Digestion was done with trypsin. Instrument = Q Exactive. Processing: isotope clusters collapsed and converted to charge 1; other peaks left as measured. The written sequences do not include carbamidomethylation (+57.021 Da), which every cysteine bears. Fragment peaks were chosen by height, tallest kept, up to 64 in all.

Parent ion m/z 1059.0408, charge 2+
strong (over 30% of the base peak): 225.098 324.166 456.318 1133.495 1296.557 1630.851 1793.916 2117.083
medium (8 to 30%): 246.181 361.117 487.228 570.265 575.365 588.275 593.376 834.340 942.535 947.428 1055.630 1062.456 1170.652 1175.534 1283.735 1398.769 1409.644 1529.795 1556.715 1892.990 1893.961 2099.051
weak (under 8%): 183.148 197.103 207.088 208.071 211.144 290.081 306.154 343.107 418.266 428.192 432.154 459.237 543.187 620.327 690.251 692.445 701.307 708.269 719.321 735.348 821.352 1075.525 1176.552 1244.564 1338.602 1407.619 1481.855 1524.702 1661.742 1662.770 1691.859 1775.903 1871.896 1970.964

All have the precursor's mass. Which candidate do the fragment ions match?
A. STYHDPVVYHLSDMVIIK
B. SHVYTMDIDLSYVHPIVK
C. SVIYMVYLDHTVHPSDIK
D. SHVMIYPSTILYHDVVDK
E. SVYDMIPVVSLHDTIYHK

Candidate B, SHVYTMDIDLSYVHPIVK.

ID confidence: 0.99
Annotation:
- 225.098: b2
- 324.166: b3
- 2117.083: precursor
- 1793.916: y15
- 456.318: y4
- 1630.851: y14
- 487.228: b4
- 1529.795: y13
- 593.376: y5
- 1170.652: y10
- 1283.735: y11
- 834.340: b7
- 1055.630: y9
- 942.535: y8
- 947.428: b8
- 1398.769: y12
- 1062.456: b9
- 570.265: b5-H2O
- 588.275: b5
- 246.181: y2
- 1175.534: b10
- 1892.990: y16
- 306.154: b3-H2O
- 197.103: a2
- 701.307: b6-H2O
- 1524.702: b13
- 459.237: a4
- 211.144: int(PI)
- 1407.619: b12-H2O
- 692.445: y6
- 719.321: b6
- 1775.903: y15-H2O
- 1871.896: b16
- 183.148: int(PI-CO)
- 1970.964: b17
- 207.088: b2-H2O
- 1244.564: b11-H2O